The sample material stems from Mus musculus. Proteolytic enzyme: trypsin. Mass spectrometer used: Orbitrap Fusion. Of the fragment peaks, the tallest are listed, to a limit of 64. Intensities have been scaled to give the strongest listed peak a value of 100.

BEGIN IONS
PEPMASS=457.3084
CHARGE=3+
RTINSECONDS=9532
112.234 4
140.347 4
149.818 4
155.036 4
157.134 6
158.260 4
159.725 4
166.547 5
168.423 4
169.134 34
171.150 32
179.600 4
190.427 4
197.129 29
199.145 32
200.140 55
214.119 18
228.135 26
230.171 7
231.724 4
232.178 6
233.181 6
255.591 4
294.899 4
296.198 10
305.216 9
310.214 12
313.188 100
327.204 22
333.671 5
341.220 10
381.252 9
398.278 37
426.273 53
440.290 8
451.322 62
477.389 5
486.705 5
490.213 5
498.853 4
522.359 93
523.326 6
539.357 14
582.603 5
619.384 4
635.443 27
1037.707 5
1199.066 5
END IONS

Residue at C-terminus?
Lysine, written K.

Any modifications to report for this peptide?
Yes. On the peptide: a TMTpro tag on K10.

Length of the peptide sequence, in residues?
10 amino acid residues.

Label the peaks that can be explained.
mz,ion
451.322,y1
522.359,y2
635.443,y3
199.145,b2
313.188,b3
426.273,b4
539.357,b5
619.384,b6-NH3
171.150,a2
398.278,a4
169.134,int PV-CO
197.129,int PV
200.140,int NI-CO
214.119,int VN
228.135,int NI
310.214,int IPV
327.204,int VNI
341.220,int NII
381.252,int PVIA
440.290,int VNII
305.216,cleaved tag

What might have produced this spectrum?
{"VVNIIPVIAK[TMTpro]": "confident"}

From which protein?
Neuronal-specific septin-3 (Septin3, Q9Z1S5), residues 199 to 208.

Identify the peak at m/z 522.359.
m/z 522.359 represents y2, namely the last 2 residues (AK), charge 1+.